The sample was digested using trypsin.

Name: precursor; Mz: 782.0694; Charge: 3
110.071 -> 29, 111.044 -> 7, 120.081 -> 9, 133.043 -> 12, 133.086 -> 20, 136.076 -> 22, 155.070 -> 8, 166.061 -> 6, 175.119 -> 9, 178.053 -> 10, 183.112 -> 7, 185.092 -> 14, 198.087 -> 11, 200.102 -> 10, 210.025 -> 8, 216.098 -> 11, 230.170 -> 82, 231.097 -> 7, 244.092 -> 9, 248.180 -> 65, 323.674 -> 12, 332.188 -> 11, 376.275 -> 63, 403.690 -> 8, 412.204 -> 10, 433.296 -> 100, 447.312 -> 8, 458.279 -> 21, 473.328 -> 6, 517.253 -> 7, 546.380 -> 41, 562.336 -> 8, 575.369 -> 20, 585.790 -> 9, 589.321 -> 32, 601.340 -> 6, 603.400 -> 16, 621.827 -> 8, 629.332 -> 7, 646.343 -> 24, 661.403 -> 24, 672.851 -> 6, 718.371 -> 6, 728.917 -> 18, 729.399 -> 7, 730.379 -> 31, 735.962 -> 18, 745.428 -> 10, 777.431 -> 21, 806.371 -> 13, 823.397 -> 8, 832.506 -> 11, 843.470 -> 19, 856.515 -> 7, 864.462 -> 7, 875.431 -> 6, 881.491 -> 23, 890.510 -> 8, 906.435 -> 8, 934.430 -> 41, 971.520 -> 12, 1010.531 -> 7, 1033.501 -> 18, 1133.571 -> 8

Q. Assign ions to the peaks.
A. {"y1 +K(tmt)": 376.275, "y2 +G": 433.296, "y3 +L": 546.380, "y4 +D": 661.403, "y6 +GY": 881.491, "y7 +E": 1010.531, "b2 +(tmt)-DL": 458.279, "b3 +M": 589.321, "b4 +G": 646.343, "b5 +C(cam)": 806.371, "b6 +Q": 934.430, "b7 +V": 1033.501, "y6-NH3": 864.462, "a6": 906.435, "imm. C(cam)": 133.043, "imm. Y": 136.076, "cleaved tag": 230.170}

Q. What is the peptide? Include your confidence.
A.
1. (tmt)-DLMGC(cam)QVVTTEGYDLGK(tmt) (0.99)